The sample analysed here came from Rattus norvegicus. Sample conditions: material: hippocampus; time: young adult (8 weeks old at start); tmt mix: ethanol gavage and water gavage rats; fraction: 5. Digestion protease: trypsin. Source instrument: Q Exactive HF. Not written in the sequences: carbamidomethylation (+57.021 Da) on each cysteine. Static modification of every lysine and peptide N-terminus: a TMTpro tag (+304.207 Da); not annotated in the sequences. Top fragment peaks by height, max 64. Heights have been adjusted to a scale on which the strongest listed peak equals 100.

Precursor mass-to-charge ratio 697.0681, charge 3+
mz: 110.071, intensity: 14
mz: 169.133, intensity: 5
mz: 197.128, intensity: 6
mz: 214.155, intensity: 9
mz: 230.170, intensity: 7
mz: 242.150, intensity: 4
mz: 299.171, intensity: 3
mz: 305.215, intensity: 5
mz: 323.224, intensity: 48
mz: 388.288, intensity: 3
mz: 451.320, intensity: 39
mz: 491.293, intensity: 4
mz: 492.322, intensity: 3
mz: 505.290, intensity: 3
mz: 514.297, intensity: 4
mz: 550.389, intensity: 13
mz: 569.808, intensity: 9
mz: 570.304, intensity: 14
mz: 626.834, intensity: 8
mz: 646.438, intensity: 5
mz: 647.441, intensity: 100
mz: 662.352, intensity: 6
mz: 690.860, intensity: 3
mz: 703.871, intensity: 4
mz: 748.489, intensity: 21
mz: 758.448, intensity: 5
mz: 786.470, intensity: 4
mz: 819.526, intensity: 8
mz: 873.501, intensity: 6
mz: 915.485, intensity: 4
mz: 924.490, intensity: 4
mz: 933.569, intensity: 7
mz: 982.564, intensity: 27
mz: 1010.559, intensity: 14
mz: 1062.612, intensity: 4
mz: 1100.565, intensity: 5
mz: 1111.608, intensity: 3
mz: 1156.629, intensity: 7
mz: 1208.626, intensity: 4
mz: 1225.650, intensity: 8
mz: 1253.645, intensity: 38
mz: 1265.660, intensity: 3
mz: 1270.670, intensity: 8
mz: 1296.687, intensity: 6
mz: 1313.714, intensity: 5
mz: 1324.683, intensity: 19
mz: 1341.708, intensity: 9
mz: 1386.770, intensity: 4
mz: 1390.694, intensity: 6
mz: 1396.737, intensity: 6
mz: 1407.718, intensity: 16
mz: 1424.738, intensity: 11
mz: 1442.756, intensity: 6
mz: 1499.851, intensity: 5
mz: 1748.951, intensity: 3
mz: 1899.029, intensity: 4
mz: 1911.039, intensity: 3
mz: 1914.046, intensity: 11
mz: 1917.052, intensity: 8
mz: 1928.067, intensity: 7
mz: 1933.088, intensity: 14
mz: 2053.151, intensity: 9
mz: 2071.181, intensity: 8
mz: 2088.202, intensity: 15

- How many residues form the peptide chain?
  A total of 14 residues.

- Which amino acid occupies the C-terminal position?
  That is lysine (K).

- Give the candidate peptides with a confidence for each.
  QLGISSHENATPVK - 99%

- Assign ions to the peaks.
  451.320 y1, 550.389 y2, 647.441 y3, 748.489 y4, 819.526 y5, 933.569 y6, 1062.612 y7, 514.297 b7^2, 1156.629 b8, 1270.670 b9, 1341.708 b10, 1442.756 b11, 786.470 b5-NH3, 873.501 b6-NH3, 1010.559 b7-NH3, 505.290 b7-H2O^2, 569.808 b8-H2O^2, 570.304 b8-NH3^2, 1253.645 b9-NH3, 626.834 b9-H2O^2, 1324.683 b10-NH3, 662.352 b10-H2O^2, 1424.738 b11-H2O, 1313.714 a10, 169.133 internal-PV-CO, 197.128 internal-PV, 110.071 imm. H, 305.215 cleaved tag

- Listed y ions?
  y1, y2, y3, y4, y5, y6 and y7.